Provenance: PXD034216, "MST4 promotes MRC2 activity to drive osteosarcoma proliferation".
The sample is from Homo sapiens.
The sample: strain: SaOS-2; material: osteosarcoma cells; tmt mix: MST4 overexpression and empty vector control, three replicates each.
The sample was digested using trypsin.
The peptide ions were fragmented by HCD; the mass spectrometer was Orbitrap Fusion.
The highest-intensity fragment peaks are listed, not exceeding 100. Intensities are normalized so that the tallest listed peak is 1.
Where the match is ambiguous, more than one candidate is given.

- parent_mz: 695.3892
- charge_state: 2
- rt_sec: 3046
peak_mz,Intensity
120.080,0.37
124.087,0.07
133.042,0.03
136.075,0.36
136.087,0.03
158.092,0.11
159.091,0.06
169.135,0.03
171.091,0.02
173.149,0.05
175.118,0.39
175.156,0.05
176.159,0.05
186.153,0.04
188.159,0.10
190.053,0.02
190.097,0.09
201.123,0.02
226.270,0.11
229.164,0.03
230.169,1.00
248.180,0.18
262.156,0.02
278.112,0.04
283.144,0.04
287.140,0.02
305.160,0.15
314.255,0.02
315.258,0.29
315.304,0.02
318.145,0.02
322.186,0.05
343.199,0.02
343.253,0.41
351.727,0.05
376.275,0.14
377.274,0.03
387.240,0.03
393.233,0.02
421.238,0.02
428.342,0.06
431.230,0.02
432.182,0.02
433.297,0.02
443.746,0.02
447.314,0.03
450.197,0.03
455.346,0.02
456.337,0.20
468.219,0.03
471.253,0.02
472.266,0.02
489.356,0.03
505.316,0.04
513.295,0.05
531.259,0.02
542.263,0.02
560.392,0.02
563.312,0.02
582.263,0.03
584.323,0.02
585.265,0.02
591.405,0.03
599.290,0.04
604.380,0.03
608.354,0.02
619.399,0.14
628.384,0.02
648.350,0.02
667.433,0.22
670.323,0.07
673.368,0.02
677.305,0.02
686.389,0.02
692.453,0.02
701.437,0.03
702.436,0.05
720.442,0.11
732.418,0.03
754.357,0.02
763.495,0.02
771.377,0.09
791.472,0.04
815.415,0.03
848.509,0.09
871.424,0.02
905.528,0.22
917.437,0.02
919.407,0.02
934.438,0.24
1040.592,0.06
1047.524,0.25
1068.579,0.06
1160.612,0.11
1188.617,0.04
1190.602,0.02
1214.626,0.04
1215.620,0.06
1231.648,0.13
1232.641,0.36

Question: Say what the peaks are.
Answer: 175.118 is y(1) +R | 322.186 is y(2) +F | 542.263 is y(4) +GY | 599.290 is y(5) +G | 670.323 is y(6) +A | 771.377 is y(7) +T | 934.438 is y(8) +Y | 1047.524 is y(9) +I | 343.253 is b(1) +[TMT6plex]-L | 456.337 is b(2) +I | 619.399 is b(3) +Y | 720.442 is b(4) +T | 791.472 is b(5) +A | 848.509 is b(6) +G | 905.528 is b(7) +G | 1068.579 is b(8) +Y | 158.092 is y(1)-NH3 | 305.160 is y(2)-NH3 | 468.219 is y(3)-NH3 | 582.263 is y(5)-NH3 | 754.357 is y(7)-NH3 | 702.436 is b(4)-H2O | 315.258 is a(1) | 428.342 is a(2) | 591.405 is a(3) | 692.453 is a(4) | 1040.592 is a(8) | 686.389 is precursor-H2O^2 | 278.112 is int GGY | 120.080 is imm(F) | 136.075 is imm(Y) | 230.169 is tag ion

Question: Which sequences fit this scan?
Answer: [TMT6plex]-LIYTAGGYFR
Estimated confidence: 0.99